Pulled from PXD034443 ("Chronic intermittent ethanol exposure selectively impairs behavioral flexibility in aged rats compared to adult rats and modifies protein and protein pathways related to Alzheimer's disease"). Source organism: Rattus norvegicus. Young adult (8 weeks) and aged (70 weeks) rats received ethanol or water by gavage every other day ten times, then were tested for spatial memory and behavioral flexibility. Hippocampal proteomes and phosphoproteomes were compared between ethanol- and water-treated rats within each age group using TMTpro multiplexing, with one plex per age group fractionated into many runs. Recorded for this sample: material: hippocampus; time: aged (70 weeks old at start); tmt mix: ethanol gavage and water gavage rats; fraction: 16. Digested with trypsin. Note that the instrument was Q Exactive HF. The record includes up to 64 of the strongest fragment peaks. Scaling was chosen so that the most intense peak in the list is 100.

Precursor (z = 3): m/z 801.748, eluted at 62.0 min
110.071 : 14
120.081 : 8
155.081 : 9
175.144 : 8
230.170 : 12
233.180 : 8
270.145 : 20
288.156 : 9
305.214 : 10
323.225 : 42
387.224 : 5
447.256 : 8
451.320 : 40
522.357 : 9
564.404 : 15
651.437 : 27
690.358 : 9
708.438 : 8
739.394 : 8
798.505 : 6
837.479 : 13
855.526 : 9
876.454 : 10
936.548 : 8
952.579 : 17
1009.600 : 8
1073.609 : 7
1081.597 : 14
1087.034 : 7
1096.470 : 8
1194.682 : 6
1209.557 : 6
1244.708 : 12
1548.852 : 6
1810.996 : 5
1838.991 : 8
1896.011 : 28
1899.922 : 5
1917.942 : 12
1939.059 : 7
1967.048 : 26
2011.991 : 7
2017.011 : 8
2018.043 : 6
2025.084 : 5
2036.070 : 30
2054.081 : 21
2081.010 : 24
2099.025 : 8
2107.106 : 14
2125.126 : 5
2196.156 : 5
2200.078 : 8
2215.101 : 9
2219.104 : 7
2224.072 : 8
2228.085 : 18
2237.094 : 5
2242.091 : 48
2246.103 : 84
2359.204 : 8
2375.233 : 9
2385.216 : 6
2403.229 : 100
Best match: TSVVVGTWNQEEHVEWAK[+304.2071]
Conf.: very strong
PTMs: a TMTpro tag on K18
Molecular formula: C102[13C]7H164N26[15N]2O33
Calculated monoisotopic mass: 2402.2191 Da
Backbone bonds with an ion: 9 of 17
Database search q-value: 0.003
Protein match: Endoplasmic reticulum lectin (Erlec1, A6JQD3)
Location: 373-390
Marked peaks:
y1	451.320
y2	522.357
y3	708.438
y4	837.479
y5	936.548
y6	1073.609
y13	1917.942
y14	2017.011
b3	288.156
b4	387.224
y13-H2O	1899.922
b3-H2O	270.145
precursor	2403.229
imm. H	110.071
whole tag	305.214